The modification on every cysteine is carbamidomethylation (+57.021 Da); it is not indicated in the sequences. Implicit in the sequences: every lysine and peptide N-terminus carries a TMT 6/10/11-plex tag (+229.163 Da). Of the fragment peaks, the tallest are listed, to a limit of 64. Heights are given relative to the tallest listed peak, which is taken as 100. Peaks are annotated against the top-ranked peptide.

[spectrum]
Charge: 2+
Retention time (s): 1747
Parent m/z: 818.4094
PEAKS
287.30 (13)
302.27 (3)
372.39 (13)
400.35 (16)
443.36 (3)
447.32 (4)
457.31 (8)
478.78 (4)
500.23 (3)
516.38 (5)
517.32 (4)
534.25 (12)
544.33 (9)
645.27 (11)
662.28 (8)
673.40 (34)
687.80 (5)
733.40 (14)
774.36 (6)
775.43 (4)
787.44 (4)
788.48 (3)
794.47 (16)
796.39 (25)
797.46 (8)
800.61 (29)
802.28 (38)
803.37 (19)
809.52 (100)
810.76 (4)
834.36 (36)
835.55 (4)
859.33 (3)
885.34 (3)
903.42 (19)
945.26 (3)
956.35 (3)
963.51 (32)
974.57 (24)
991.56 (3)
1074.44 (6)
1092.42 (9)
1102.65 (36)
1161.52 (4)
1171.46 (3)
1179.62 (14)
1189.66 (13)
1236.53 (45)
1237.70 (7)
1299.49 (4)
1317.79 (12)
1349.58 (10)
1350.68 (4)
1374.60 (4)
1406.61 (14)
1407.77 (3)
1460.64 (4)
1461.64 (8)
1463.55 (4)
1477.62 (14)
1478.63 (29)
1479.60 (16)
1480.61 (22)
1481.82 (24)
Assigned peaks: 287.30 (b1) | 302.27 (y3-NH3) | 372.39 (a2) | 400.35 (b2) | 447.32 (y4) | 457.31 (b3) | 534.25 (y5) | 544.33 (b4) | 645.27 (y6-NH3) | 662.28 (y6) | 673.40 (b5) | 733.40 (y7) | 802.28 (b6) | 803.37 (b6 isotope) | 809.52 (precursor-H2O++) | 834.36 (y8) | 835.55 (y8 isotope) | 903.42 (b7) | 963.51 (y9) | 974.57 (b8) | 1074.44 (y10-H2O) | 1092.42 (y10) | 1102.65 (b9) | 1161.52 (y11-H2O) | 1179.62 (y11) | 1189.66 (b10) | 1236.53 (y12) | 1237.70 (y12 isotope) | 1317.79 (b11) | 1349.58 (y13) | 1350.68 (y13 isotope) | 1374.60 (b12) | 1461.64 (b13)
Best candidate: GIGSEETAQSQGSR, probability 99%
Modified residues: only the fixed ones | Elemental formula: C62[13C]4H111N20[15N]O27 | Calculated monoisotopic mass: 1634.8063 Da | Bond coverage: 13 of 13 | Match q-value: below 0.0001 | Source protein: E3 ubiquitin-protein ligase HECW1 (Hecw1, Q8K4P8) | Position in protein: 189-202 | Order not fixed by the main ion series: none

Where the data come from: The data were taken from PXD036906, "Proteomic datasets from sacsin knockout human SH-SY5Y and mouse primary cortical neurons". Sampled organism(s): Mus musculus. Enzyme used for proteolysis: trypsin. Fragmented by CID. Fragment tolerance: 0.5 m/z.